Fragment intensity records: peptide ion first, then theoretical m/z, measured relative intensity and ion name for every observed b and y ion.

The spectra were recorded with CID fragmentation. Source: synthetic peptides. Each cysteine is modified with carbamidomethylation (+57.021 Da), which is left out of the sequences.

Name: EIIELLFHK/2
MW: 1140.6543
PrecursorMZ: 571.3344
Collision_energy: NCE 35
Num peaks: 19
243.134 40 b2
284.172 11 y2
329.208 1 y5 2+
356.218 12 b3
393.729 7 y6 2+
431.240 48 y3
450.271 82 y7 2+
485.261 16 b4
498.282 1 b8 2+
506.813 13 y8 2+
544.324 61 y4
598.345 14 b5
657.408 57 y5
711.429 13 b6
786.451 83 y6
858.497 6 b7
899.535 100 y7
995.556 23 b8
1012.619 1 y8

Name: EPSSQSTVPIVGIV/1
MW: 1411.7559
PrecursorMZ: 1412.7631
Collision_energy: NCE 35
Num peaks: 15
529.225 1 b5
597.397 100 y6
616.257 2 b6
696.465 31 y7
717.305 2 b7
797.513 3 y8
816.373 72 b8
884.545 5 y9
1012.604 3 y10
1026.510 16 b10
1099.636 4 y11
1125.579 49 b11
1182.600 19 b12
1186.668 4 y12
1295.684 71 b13

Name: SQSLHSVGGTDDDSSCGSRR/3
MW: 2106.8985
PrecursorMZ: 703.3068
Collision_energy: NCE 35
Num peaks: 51
209.630 1 y3 2+
216.098 4 b2
238.140 1 y4 2+
277.140 1 b5 2+
303.130 6 b3
318.156 1 y5 2+
331.220 1 y2
361.672 1 y6 2+
370.190 2 b7 2+
405.188 31 y7 2+
416.214 1 b4
418.252 1 y3
427.212 2 b9 2+
462.701 27 y8 2+
475.274 1 y4
520.215 25 y9 2+
535.249 4 b11 2+
553.273 13 b5
577.728 2 y10 2+
628.252 3 y11 2+
635.304 2 y5
640.305 7 b6
650.276 3 b13 2+
656.763 11 y12 2+
685.273 42 y13 2+
693.792 20 b14 2+
722.336 3 y6
734.808 34 y14 2+
737.308 1 b15 2+
739.373 6 b7
778.324 100 y15 2+
796.395 3 b8
809.368 6 y7
845.834 1 b17 2+
846.853 94 y16 2+
853.416 1 b9
889.350 1 b18 2+
924.395 4 y8
946.911 71 y18 2+
954.464 1 b10
967.401 4 b19 2+
1010.940 1 y19 2+
1039.422 2 y9
1069.491 5 b11
1184.518 5 b12
1255.497 1 y11
1299.545 7 b13
1312.518 1 y12
1369.540 1 y13
1386.577 1 b14
1555.640 1 y15

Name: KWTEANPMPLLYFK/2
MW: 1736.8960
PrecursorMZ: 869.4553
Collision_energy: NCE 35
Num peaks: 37
294.181 9 y2
315.182 6 b2
414.206 1 b7 2+
416.229 4 b3
456.257 1 y7 2+
457.245 18 y3
479.726 1 b8 2+
504.783 1 y8 2+
528.253 2 b9 2+
545.272 4 b4
570.329 9 y4
584.795 3 b10 2+
597.323 1 y10 2+
616.309 11 b5
641.337 3 b11 2+
661.844 2 y11 2+
683.413 4 y5
712.368 5 y12 2+
722.868 4 b12 2+
730.352 12 b6
780.465 36 y6
796.403 10 b13 2+
805.408 16 y13 2+
827.405 4 b7
911.506 5 y7
958.445 18 b8
1008.559 100 y8
1055.498 1 b9
1122.602 39 y9
1168.582 8 b10
1193.639 23 y10
1281.666 22 b11
1322.681 15 y11
1423.729 29 y12
1444.729 17 b12
1591.798 7 b13
1609.808 10 y13

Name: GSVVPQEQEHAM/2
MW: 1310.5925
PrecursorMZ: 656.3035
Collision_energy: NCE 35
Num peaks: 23
221.095 1 y2
244.129 6 b3
343.198 18 b4
358.154 1 y3
440.250 1 b5
485.208 34 y8 2+
487.197 1 y4
534.743 12 y9 2+
546.259 1 b10 2+
568.309 1 b6
581.778 5 b11 2+
584.277 1 y10 2+
615.255 2 y5
627.793 1 y11 2+
697.352 1 b7
744.298 1 y6
825.410 1 b8
872.357 1 y7
954.453 1 b9
969.409 100 y8
1068.478 5 y9
1091.512 1 b10
1162.549 1 b11

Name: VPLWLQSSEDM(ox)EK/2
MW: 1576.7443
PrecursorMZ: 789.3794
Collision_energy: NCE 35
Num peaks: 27
276.155 2 y2
310.213 10 b3
421.166 1 y7 2+
423.191 16 y3
485.195 1 y8 2+
496.292 25 b4
538.218 15 y4
541.737 2 y9 2+
609.376 23 b5
634.777 6 y10 2+
667.260 10 y5
691.319 8 y11 2+
737.434 26 b6
739.845 100 y12 2+
754.292 30 y6
824.466 7 b7
841.324 76 y7
911.499 2 b8
969.383 53 y8
1040.541 7 b9
1082.467 98 y9
1155.568 15 b10
1268.546 53 y10
1302.604 2 b11
1381.630 20 y11
1431.646 5 b12
1478.683 2 y12

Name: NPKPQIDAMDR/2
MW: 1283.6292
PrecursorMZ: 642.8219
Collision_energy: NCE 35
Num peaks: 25
212.103 1 b2
283.158 1 b5 2+
290.146 1 y2
304.129 1 y5 2+
340.198 4 b3
397.214 1 b7 2+
421.186 2 y3
437.251 1 b4
473.227 5 y8 2+
492.223 11 y4
537.274 100 y9 2+
555.766 1 b10 2+
565.309 1 b5
585.800 8 y10 2+
607.250 4 y5
678.393 1 b6
720.334 2 y6
793.420 6 b7
848.393 2 y7
864.457 2 b8
945.446 59 y8
995.498 1 b9
1073.541 2 y9
1110.525 3 b10
1170.594 1 y10

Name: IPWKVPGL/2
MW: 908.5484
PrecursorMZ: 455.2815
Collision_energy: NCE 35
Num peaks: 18
132.102 1 y1
189.123 1 y2
211.144 3 b2
257.173 1 y5 2+
286.176 4 y3
350.213 3 y6 2+
361.223 1 b6 2+
385.245 1 y4
389.734 1 b7 2+
397.223 1 b3
398.739 100 y7 2+
513.340 2 y5
525.318 1 b4
624.387 3 b5
699.419 11 y6
721.440 1 b6
778.461 1 b7
796.472 4 y7